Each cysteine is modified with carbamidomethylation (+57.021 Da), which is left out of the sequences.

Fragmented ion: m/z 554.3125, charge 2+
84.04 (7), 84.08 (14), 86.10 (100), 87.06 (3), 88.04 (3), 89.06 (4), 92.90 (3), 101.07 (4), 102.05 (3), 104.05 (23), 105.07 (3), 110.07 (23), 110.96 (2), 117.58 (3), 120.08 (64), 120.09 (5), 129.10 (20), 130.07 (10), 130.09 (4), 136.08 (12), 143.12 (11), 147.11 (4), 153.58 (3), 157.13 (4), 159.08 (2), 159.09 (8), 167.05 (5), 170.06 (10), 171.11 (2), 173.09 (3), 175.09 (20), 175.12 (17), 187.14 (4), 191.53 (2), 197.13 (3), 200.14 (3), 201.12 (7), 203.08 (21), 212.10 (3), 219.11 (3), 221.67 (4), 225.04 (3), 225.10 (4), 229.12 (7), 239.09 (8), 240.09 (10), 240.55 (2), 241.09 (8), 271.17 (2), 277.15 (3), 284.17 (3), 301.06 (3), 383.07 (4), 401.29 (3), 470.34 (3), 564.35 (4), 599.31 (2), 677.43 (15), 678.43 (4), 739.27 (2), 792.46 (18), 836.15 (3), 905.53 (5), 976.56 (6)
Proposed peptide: MAIDLYLLR - confident, 99%
Modified residues: none
Chemical formula: C51H86N12O13S
Precursor mass error: -4.8 ppm
Matched intensity: 46%
Protein match: Chlorite dismutase (cld1, A0A0K2GA28)
Location: 112-120
Organism: Nitrospira moscoviensis
Observed mass: 1106.610 Da
Peak annotations: immonium L/I (86.10); immonium M (104.05); b2 (203.08); a2 (175.09); y6 (792.46); y1 (175.12); y5 (677.43); immonium Y (136.08); internal ID-28 (201.12); internal ID (229.12); y8 (976.56); y7 (905.53); y4 (564.35); immonium D (88.04); y3 (401.29); internal LY (277.15); y2-17 (271.17)

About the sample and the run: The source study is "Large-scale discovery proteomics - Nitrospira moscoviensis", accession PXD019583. Species: Nitrospira moscoviensis. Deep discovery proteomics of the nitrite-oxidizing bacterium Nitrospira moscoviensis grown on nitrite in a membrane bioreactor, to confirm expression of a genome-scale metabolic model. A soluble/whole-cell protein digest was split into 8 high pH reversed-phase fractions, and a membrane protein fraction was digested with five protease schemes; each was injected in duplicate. The sample: run type: fraction series; strain: M-1; genome: NZ_CP011801.1; material: cells; medium: NOB mineral salts medium with nitrite; setting: membrane bioreactor, steady state; extract: soluble protein fraction, high pH reversed-phase fractionated; fraction: high pH fraction 6. Digestion protease: trypsin. MS/MS acquired on Q Exactive.